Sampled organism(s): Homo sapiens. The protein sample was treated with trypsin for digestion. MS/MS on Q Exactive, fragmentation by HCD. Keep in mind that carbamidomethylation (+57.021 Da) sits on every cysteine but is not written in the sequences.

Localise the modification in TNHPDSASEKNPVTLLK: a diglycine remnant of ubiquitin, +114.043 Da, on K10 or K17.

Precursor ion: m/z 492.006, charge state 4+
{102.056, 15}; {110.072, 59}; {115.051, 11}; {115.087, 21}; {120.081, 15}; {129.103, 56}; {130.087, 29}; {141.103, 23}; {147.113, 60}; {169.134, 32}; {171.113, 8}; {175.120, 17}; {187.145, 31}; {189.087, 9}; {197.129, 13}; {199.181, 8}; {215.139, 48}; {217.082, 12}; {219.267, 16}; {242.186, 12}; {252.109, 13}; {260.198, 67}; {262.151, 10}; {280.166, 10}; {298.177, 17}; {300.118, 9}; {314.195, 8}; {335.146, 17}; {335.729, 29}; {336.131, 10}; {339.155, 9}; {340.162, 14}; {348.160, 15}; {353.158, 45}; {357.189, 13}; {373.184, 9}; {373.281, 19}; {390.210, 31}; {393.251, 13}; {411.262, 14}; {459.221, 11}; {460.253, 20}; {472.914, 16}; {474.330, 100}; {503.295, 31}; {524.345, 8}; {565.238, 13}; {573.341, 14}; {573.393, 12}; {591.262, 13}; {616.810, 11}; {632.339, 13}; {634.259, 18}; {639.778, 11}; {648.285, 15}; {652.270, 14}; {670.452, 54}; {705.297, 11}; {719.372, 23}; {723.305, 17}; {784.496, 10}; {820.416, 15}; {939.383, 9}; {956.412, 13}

The modification sits at K10, so the peptide is TNHPDSASEK(+114.04)NPVTLLK. A modification at K10 accounts for y1 at 147.113, y2 at 260.198 and y4 at 474.330, whereas one at K17 does not.

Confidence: 0.99
Peak assignments: 474.330: y4; 260.198: y2; 147.113: y1; 110.072: immonium H; 129.103: y1-H2O; 670.452: y6; 215.139: int(TL); 353.158: b3; 169.134: int(PV-CO); 187.145: y3^2; 130.087: y1-NH3; 335.729: y6^2; 373.281: y3; 634.259: b6-H2O; 335.146: b3-H2O; 298.177: int(PVT); 723.305: b7; 102.056: immonium E; 648.285: b11^2; 411.262: int(PVTL); 652.270: b6; 197.129: int(PV); 357.189: int(K(+114.04)N); 591.262: b10^2; 565.238: b5; 252.109: int(NH); 573.393: y5; 242.186: y2-H2O; 217.082: int(SE); 705.297: b7-H2O; 639.778: b11-NH3^2; 459.221: int(SEK(+114.04)); 784.496: y7; 280.166: int(PVT-H2O); 336.131: b3-NH3; 300.118: int(PDS); 939.383: b9; 189.087: int(SE-CO); 524.345: int(PVTLL)